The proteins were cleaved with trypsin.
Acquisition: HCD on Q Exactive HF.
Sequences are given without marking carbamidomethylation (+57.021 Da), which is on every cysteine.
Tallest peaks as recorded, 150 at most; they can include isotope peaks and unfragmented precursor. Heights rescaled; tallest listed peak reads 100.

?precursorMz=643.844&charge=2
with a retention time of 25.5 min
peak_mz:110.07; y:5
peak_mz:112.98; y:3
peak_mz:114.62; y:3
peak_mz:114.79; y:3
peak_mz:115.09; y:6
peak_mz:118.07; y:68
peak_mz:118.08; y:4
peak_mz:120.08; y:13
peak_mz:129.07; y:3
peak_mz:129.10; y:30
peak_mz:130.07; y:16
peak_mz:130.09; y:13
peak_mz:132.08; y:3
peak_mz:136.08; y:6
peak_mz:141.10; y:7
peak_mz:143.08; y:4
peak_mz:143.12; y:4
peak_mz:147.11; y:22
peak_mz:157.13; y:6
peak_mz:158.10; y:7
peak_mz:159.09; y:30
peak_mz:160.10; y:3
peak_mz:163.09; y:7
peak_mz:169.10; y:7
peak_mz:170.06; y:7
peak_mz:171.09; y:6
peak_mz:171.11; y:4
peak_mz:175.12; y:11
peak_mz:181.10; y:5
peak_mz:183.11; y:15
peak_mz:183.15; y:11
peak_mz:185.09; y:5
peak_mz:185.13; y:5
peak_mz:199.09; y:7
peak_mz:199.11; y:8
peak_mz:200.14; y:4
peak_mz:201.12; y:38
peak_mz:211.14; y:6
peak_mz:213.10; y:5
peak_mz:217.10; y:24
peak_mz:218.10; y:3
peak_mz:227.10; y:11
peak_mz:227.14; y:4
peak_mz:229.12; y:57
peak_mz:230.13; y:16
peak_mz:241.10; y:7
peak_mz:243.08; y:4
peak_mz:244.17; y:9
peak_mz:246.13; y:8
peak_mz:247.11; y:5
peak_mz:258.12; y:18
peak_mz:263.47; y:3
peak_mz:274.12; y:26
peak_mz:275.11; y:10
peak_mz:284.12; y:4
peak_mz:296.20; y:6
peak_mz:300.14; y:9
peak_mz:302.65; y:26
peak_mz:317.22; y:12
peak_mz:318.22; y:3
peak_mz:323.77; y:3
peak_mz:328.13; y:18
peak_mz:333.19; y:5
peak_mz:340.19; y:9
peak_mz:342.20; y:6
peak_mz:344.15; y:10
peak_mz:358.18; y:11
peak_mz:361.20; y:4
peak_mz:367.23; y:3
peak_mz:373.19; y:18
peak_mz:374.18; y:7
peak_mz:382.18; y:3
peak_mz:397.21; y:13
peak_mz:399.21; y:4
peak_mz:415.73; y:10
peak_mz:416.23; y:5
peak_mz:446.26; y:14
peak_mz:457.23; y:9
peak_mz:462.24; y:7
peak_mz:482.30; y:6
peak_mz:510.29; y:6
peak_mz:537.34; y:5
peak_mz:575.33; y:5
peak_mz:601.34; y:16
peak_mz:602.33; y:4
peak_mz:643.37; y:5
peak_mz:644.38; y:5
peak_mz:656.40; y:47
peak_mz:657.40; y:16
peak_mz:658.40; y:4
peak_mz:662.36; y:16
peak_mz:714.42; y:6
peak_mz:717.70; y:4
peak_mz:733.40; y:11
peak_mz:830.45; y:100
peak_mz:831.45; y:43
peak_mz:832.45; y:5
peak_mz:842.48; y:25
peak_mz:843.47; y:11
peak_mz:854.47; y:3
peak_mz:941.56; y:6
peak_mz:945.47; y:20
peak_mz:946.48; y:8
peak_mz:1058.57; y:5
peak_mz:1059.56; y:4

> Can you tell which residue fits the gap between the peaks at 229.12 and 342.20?
Subtraction gives 113.08, which matches the residue mass of leucine or isoleucine (L/I) (113.08).

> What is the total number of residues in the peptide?
11 residues in total.

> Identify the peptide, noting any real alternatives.
LDIDPASITWR, 99%

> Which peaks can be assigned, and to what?
159.09  immonium W
160.10  immonium W iso1
175.12  y1
201.12  a2
229.12  b2
284.12  internal-DPA
342.20  b3
344.15  internal-DID
361.20  y2
397.21  internal-IDPA
415.73  y7++
416.23  y7++ iso1
457.23  b4
462.24  y3
575.33  y4
662.36  y5
733.40  y6
830.45  y7
831.45  y7 iso1
832.45  y7 iso2
945.47  y8
946.48  y8 iso1
1058.57  y9

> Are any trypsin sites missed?
No.